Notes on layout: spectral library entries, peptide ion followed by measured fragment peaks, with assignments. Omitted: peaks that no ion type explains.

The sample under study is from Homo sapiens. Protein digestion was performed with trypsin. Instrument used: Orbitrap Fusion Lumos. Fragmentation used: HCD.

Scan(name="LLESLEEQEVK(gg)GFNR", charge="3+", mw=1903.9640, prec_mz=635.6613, MZ=[1220.597,1091.562,963.506,840.416,839.913,834.457,735.393,493.253,227.174,199.180], abundance=[41,45,45,30,21,52,78,100,39,100], ann=["y9","y8","y7","y13^2+ M+1","y13^2+","y6","y5","y4","b2","a2"])
P(correct): 0.99

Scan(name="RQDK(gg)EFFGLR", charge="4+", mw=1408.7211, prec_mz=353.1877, MZ=[771.375,743.380,642.330,639.358,492.293,400.194,386.192,383.168,377.185,345.224,328.201,288.202,285.166,271.177,205.096,175.118,171.112,158.092,157.107,143.117], abundance=[6,8,6,6,34,48,4,5,4,100,9,14,11,4,5,45,6,14,5,21], ann=["b5","a5","b4","y5","y4","b3","b5^2+","b3-NH3","b5-H2O^2+","y3","y3-NH3","y2","b2","y2-NH3","FG internal","y1","GL internal","y1-NH3","y1-H2O","GL-CO internal"])
P(correct): 0.99

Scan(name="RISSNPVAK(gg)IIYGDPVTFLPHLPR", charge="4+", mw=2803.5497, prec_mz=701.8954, MZ=[1511.795,1349.736,1348.739,1180.677,1176.688,1079.645,1067.604,1026.075,980.568,879.522,869.491,825.459,814.940,812.950,797.460,756.907,756.408,754.421,732.448,726.427,674.878,646.356,619.369,590.847,588.850,558.303,534.304,522.308,385.256,356.229,336.117,328.181,314.181,310.187,272.171,197.128,169.133], abundance=[6,9,6,6,24,6,7,6,41,24,6,53,13,23,10,22,19,38,16,8,12,7,100,8,27,60,10,6,8,11,7,12,7,13,10,10,8], ann=["y13","y12 M+1","y12","b10","y10","y9","b9","y17^2+","y8","y7","y15^2+","b8","b14^2+","y14^2+","a8","y13^2+ M+1","y13^2+","b7","y6","a7","y12^2+","y11^2+","y5","b10^2+","y10^2+","b5","b9^2+","y4","y3","K(gg)I internal","YGD internal","b6^2+","AK(gg) internal","y5^2+","y2","PV internal","PV-CO internal"])
P(correct): 0.99